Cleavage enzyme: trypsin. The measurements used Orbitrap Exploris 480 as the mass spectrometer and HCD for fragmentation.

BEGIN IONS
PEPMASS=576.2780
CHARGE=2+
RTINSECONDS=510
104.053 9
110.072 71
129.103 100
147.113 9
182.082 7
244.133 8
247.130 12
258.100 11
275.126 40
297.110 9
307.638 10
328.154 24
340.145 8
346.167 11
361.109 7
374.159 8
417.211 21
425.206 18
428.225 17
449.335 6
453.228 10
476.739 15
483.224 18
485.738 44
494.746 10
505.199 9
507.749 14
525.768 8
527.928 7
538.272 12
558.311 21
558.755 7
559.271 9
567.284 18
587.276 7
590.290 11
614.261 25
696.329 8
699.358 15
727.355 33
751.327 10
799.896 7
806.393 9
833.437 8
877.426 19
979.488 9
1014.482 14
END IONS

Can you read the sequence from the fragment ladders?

The precursor's neutral mass is 1150.541 Da, given m/z 576.2780 and charge 2+.

y ladder, read from the C-terminal end, beginning with water plus a proton (19.018):
y1 182.082: +163.064 = Y
y2 297.110: +115.028 = D
y3 425.206: +128.096 = K
y ion 806.393: +381.187 = an open gap
y ion 877.426: +71.033 = A
y ion 1014.482: +137.056 = H
Mass difference, last y ion to MH+: 137.07 = H

b series (read from the N-terminus; start 1.007, a proton):
b2 275.126: +274.119 = perhaps H + H
b3 346.167: +71.041 = A
b4 483.224: +137.057 = H
b5 614.261: +131.037 = M
b6 727.355: +113.094 = L/I
Last b -> MH+ - H2O (whole peptide): 406.18 = an open gap

HHAHMLKDY, calculated mass 1150.534 Da, is the peptide that was matched. Caveat: nothing in these steps tells L from I.

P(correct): 0.99
Identified fragments:
- imm(M), 104.05
- imm(H), 110.07
- y_1, 182.08
- int(KD), 244.13
- a_2, 247.13
- b_2, 275.13
- y_2, 297.11
- b_5^2, 307.64
- b_3-H2O, 328.15
- int(AHM), 340.15
- b_3, 346.17
- y_3, 425.21
- b_7^2, 428.23
- int(AHML), 453.23
- b_8-H2O^2, 476.74
- b_4, 483.22
- b_8^2, 485.74
- y_8^2, 507.75
- b_5, 614.26
- a_6, 699.36
- b_6, 727.36
- y_6, 806.39
- y_7, 877.43
- y_8, 1014.48